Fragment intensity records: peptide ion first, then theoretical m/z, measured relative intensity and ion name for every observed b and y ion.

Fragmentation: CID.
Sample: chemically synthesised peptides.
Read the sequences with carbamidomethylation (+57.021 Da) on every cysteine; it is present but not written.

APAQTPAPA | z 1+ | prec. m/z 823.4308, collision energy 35
240.134, 1 <b3>
355.198, 19 <y4>
368.193, 7 <b4>
456.245, 17 <y5>
469.241, 78 <b5>
566.293, 11 <b6>
584.304, 5 <y6>
637.330, 100 <b7>
655.341, 2 <y7>
734.383, 5 <b8>
752.394, 8 <y8>

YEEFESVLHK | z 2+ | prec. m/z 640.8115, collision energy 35
284.172, 8 <y2>
293.113, 44 <b2>
397.256, 13 <y3>
422.156, 25 <b3>
494.759, 28 <y8²⁺>
496.324, 10 <y4>
559.280, 16 <y9²⁺>
567.759, 2 <b9²⁺>
569.224, 8 <b4>
583.356, 42 <y5>
698.267, 8 <b5>
712.399, 43 <y6>
785.299, 3 <b6>
859.467, 65 <y7>
884.367, 4 <b7>
988.510, 100 <y8>
997.451, 4 <b8>
1117.552, 5 <y9>
1134.510, 20 <b9>

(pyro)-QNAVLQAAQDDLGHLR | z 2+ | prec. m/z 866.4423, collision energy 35
288.203, 6 <y2>
297.119, 22 <b3>
396.188, 65 <b4>
425.262, 13 <y3>
482.283, 28 <y4>
509.272, 37 <b5>
512.762, 2 <y9²⁺>
548.281, 3 <y10²⁺>
595.367, 44 <y5>
612.310, 10 <y11²⁺>
637.330, 11 <b6>
668.852, 27 <y12²⁺>
708.367, 77 <b7>
710.394, 39 <y6>
718.386, 13 <y13²⁺>
722.844, 1 <b14²⁺>
753.905, 6 <y14²⁺>
779.405, 12 <b8>
810.926, 2 <y15²⁺>
825.421, 39 <y7>
907.463, 1 <b9>
953.480, 48 <y8>
1022.490, 2 <b10>
1024.517, 84 <y9>
1095.554, 100 <y10>
1137.517, 2 <b11>
1223.613, 36 <y11>
1336.697, 22 <y12>
1444.682, 7 <b14>
1557.766, 7 <b15>

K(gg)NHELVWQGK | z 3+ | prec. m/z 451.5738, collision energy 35
147.113, 3 <y1>
204.134, 7 <y2>
247.627, 5 <b3²⁺>
259.640, 11 <y4²⁺>
309.174, 16 <y5²⁺>
312.148, 43 <b4²⁺>
332.193, 11 <y3>
357.188, 5 <b2>
365.716, 8 <y6²⁺>
368.690, 80 <b5²⁺>
418.225, 80 <b6²⁺>
430.237, 13 <y7²⁺>
494.247, 16 <b3>
498.767, 21 <y8²⁺>
511.264, 8 <b7²⁺>
518.272, 100 <y4>
555.788, 11 <y9²⁺>
575.294, 8 <b8²⁺>
603.804, 8 <b9²⁺>
617.341, 61 <y5>
623.290, 7 <b4>
730.425, 29 <y6>
736.374, 10 <b5>
835.442, 5 <b6>
859.467, 4 <y7>

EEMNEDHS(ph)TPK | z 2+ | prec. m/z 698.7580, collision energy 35
244.166, 60 <y2>
259.092, 13 <b2>
325.139, 3 <y5²⁺>
345.213, 32 <y3>
382.652, 3 <y6²⁺>
390.133, 9 <b3>
443.156, 2 <b7²⁺>
447.174, 2 <y7²⁺>
504.176, 23 <b4>
512.212, 32 <y4>
526.655, 42 <b8²⁺>
569.715, 100 <y9²⁺>
577.179, 26 <b9²⁺>
625.705, 34 <b10²⁺>
633.218, 39 <b5>
634.237, 29 <y10²⁺>
649.271, 43 <y5>
748.245, 11 <b6>
764.297, 28 <y6>
885.304, 19 <b7>
893.340, 5 <y7>
1007.383, 17 <y8>
1052.303, 5 <b8>
1138.423, 7 <y9>
1153.350, 20 <b9>
1250.403, 3 <b10>

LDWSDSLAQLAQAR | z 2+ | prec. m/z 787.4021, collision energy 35
246.156, 10 <y2>
374.215, 50 <y3>
415.198, 4 <b3>
445.252, 77 <y4>
502.230, 6 <b4>
558.336, 52 <y5>
617.257, 23 <b5>
673.347, 38 <y12²⁺>
686.394, 71 <y6>
704.289, 15 <b6>
730.860, 21 <y13²⁺>
757.432, 100 <y7>
817.373, 31 <b7>
870.516, 29 <y8>
888.410, 38 <b8>
957.548, 35 <y9>
1016.468, 33 <b9>
1072.575, 17 <y10>
1129.552, 52 <b10>
1159.607, 21 <y11>
1200.589, 50 <b11>
1328.648, 27 <b12>
1345.686, 2 <y12>
1399.685, 17 <b13>